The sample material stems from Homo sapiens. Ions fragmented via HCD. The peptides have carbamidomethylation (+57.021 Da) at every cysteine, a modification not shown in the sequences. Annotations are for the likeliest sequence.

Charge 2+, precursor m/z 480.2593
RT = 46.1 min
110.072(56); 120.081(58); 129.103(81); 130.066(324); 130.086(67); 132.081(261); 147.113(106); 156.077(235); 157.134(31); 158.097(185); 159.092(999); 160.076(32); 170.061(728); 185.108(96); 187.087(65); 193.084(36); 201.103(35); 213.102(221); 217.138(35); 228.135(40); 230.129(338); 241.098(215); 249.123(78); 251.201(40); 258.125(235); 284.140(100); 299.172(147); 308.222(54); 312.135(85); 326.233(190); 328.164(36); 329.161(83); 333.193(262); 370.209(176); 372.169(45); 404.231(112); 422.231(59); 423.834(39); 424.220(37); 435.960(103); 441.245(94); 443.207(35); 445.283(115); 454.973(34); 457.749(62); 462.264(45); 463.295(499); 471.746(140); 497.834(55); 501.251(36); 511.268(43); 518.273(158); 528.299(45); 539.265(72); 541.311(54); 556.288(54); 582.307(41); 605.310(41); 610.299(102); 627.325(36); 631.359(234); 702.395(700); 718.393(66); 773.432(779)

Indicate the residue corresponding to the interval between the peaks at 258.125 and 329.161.
The spacing of 71.036 matches alanine (A), whose residue mass is 71.037.

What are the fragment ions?
y1-18 = 129.103 | y1-17 = 130.086 | y1 = 147.113 | imm(W) = 159.092 | int LN = 228.135 | a2 = 230.129 | b2 = 258.125 | int ALN = 299.172 | b3 = 329.161 | y2 = 333.193 | int AALN = 370.209 | int NAW = 372.169 | y3 = 404.231 | precursor-17(2+) = 471.746 | y4-17 = 501.251 | y4 = 518.273 | b5-17 = 539.265 | b5 = 556.288 | b6-17 = 610.299 | b6 = 627.325 | y5 = 631.359 | y6 = 702.395 | y7 = 773.432

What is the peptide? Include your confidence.
WAALNAWK (prob. 99%)

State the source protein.
Grancalcin (GCA, P28676), residues 118 to 125.

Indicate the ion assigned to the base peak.
The identity of the m/z 159.092 peak is imm(W): the immonium ion of tryptophan.

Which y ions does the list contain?
y1, y2, y3, y4, y5, y6 and y7.